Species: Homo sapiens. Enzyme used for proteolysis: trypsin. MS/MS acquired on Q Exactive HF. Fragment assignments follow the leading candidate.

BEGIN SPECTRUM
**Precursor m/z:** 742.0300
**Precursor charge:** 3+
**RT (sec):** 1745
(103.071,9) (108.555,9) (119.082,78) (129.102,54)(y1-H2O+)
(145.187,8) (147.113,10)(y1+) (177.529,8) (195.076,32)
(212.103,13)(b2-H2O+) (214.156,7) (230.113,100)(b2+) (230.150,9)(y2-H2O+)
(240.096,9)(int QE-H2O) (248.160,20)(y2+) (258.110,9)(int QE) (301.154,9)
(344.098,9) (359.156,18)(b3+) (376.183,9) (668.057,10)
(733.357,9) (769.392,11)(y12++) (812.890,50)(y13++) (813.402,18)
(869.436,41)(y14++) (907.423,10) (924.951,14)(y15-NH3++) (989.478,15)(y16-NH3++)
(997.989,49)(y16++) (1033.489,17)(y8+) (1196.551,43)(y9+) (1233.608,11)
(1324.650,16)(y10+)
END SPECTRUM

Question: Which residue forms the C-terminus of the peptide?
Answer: Lysine (K).

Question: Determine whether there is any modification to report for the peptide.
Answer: None to report.

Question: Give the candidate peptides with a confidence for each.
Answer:
1) TQEQISNVKYHEDFEKTK, 90%